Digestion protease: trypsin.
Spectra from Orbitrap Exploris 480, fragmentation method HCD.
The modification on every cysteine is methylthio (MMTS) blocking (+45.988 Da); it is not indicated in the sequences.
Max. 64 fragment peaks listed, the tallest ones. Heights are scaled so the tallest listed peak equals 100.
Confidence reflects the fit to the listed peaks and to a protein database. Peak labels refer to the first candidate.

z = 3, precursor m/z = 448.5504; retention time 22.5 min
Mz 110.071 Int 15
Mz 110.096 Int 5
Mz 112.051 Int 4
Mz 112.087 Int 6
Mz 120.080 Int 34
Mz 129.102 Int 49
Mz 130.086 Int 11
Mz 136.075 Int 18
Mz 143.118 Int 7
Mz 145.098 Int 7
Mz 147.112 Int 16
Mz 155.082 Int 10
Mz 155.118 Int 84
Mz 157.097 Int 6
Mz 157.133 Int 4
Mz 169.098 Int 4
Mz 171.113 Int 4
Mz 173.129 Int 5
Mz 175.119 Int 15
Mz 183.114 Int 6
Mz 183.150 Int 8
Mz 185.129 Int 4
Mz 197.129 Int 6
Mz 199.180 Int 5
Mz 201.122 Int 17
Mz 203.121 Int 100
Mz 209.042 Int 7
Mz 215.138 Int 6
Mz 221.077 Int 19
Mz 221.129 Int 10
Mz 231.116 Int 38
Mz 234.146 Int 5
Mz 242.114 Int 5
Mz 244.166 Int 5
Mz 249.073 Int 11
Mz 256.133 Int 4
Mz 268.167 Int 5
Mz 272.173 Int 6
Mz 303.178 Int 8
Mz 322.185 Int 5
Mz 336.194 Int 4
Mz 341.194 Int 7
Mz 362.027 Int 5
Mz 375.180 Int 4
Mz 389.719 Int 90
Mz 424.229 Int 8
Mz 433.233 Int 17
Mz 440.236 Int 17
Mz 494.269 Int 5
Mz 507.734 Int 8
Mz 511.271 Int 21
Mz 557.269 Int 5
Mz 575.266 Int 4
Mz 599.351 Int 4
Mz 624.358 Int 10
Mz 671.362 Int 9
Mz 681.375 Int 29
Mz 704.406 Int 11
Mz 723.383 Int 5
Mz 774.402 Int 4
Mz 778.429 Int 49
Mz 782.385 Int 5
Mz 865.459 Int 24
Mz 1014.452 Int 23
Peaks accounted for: a2 203.121, y7 2+ 389.719, y7 778.429, b2 231.116, y6 681.375, y8 865.459, y9 1014.452, y4 511.271, int. VC-CO 221.077, y3 440.236, y8 2+ 433.233, y1 175.119, immonium H 110.071, int. VC 249.073, int. PG 155.082, y5 624.358, y2 303.178, y8-H2O 2+ 424.229, y9 2+ 507.734, int. GL-CO 143.118, y6 2+ 341.194, immonium R-NH3 112.087, y10 2+ 557.269, int. PGL 268.167, int. LAH 322.185, int. SPG 242.114, int. GL 171.113, int. LA-CO 157.133, int. LA 185.129
Putative IDs: {"VMVCSPGLAHQR": 0.99}
Modifications: only the fixed ones; Chemical formula: C55H94N18O15S3; Theoretical neutral mass: 1342.6308 Da; Precursor error: -1.1 ppm; Backbone bonds with an ion: 10 of 11; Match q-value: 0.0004; Order not shown by the fragments: V1-M2